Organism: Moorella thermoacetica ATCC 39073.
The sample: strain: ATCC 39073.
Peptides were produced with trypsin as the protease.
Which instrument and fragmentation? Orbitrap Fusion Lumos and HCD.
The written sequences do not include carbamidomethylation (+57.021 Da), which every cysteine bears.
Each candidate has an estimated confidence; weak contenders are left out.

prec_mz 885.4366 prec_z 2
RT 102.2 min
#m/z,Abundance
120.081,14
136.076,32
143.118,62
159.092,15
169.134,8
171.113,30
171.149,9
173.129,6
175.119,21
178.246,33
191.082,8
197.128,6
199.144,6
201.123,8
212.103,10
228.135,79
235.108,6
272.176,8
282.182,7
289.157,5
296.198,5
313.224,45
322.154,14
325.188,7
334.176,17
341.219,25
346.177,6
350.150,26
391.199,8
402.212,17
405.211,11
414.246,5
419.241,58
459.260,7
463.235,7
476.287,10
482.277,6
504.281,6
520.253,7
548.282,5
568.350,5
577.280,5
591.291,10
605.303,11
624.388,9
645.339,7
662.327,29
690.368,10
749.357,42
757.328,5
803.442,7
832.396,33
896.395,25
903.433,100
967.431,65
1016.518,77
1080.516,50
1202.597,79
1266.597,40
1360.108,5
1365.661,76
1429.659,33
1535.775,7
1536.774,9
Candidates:
- AVGIYWLAM[Oxidation]SGGEPFR [99%]
Formula: C82H120N20O22S
Calculated monoisotopic mass: 1768.8607 Da
Share of listed intensity explained: 84%
Bond coverage: 13 of 15
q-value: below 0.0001
Order not shown by the fragments: A1-V2, P14-F15
Peak labels:
ion	m/z
imm(F)	120.08
imm(Y)	136.08
a2	143.12
imm(W)	159.09
b2	171.11
y1	175.12
b3	228.14
a4	313.22
int(YW-CO)	322.15
int(GIY)	334.18
b4	341.22
int(YW)	350.15
y3-NH3	402.21
y3	419.24
int(IYW)	463.24
a5	476.29
b5	504.28
int(GIYW)	520.25
y4	548.28
y5	605.30
y6	662.33
b6	690.37
y7	749.36
b7	803.44
y8-CH4SO	832.40
y8	896.40
y9-CH4SO	903.43
y9	967.43
y10-CH4SO	1016.52
y10	1080.52
y11-CH4SO	1202.60
y11	1266.60
y12-CH4SO	1365.66
y12	1429.66
y14-CH4SO	1535.78
y14-CH4SO isotope	1536.77